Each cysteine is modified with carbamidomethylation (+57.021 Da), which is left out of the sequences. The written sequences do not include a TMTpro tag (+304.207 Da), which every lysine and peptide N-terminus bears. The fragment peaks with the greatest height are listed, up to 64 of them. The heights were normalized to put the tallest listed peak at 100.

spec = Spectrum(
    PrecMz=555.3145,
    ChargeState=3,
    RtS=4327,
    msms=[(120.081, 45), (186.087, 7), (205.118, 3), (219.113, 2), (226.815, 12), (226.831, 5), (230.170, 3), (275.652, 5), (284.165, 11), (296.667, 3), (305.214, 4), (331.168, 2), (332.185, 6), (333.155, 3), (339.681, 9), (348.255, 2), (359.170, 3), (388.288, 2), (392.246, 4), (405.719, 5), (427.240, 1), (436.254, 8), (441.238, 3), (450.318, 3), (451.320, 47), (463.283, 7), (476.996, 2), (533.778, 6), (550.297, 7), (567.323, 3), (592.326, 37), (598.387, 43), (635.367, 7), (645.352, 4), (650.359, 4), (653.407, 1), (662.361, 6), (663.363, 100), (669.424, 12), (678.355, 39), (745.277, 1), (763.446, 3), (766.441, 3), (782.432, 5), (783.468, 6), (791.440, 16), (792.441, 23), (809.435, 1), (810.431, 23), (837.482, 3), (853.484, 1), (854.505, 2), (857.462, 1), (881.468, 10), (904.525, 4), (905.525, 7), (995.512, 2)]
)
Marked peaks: y1 +K at 451.32, y2 +F at 598.39, y3 +A at 669.42, y4 +N at 783.47, y5 +A at 854.51, b1 +S at 392.25, b2 +A at 463.28, b3 +E at 592.33, b4 +A at 663.36, b5 +F at 810.43, b6 +A at 881.47, b7 +N at 995.51, y4-NH3 at 766.44, y5-NH3 at 837.48, b4-H2O at 645.35, a4 at 635.37, a5 at 782.43, int. AN at 186.09, int. AF at 219.11, int. FAN at 333.16, imm. F at 120.08, intact tag at 305.21
Top hit: SAEAFANAFK (very high)
PTMs: only the fixed ones
Elemental formula: C64[13C]14H120N14[15N]4O21
Monoisotopic mass: 1662.9227 Da
Precursor mass error: -0.6 ppm
Explained intensity: 64%
Bond coverage: 9 of 9
From protein: Chemotaxis protein (B9G79_06760, A0A1Z3N797)
Species: Bdellovibrio bacteriovorus

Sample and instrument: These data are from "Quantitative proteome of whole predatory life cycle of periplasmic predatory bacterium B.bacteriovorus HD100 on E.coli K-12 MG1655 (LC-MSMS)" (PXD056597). The material is from Bdellovibrio bacteriovorus HD100. Sample details: strain: HD100 and K-12 MG1655; material: cell pellet; genotype: wild type; medium: Ca/HEPES buffer. Digestion: trypsin. Analysis was carried out on Orbitrap Fusion Lumos.